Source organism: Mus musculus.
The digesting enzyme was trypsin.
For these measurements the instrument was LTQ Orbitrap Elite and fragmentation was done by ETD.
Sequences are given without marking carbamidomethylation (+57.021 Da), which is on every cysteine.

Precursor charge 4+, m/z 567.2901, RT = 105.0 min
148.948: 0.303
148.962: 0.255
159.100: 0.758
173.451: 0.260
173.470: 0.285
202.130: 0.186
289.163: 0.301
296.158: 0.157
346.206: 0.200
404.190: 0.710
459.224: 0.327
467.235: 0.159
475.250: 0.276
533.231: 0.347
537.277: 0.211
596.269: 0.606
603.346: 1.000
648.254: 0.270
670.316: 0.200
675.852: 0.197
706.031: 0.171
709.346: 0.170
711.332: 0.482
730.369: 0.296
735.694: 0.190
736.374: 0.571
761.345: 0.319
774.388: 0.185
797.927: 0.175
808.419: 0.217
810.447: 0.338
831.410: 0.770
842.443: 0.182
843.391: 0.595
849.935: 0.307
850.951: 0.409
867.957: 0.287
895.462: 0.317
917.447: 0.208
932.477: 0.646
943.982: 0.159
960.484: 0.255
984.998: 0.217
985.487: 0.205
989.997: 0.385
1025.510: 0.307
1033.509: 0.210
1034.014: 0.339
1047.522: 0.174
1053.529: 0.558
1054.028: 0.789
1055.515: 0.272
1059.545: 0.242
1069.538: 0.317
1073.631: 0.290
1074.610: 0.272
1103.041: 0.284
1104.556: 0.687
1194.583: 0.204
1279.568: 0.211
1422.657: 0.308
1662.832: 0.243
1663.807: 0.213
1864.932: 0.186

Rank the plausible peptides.
EFSNLISLGTDRRLDEDSAK
Posterior probability: 99%

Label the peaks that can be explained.
z2 (202.13); z3 (289.16); z4 (404.19); z8²⁺ (459.22); z5 (533.23); z9²⁺ (537.28); z6 (648.25); c12²⁺ (675.85); z13²⁺ (730.37); z7 (761.35); c7 (808.42); c14²⁺ (810.45); c15²⁺ (867.96); z8 (917.45); c16²⁺ (932.48); z17²⁺ (943.98); c17²⁺ (990.00); c18²⁺ (1033.51); c18²⁺ 13C (1034.01); c11 (1194.58)

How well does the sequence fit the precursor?
m/z calculated: 567.2882. Resulting error: +3.3 ppm.

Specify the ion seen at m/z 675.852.
m/z: 675.852 | Ion: c12²⁺ | Description: the first 12 residues (EFSNLISLGTDR), charge 2+

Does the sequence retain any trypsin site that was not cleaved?
Cleavage was missed after R12 and R13, for a total of 2.

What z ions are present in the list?
z2, z3, z4, z5, z6, z7, z8, z9, z13 and z17.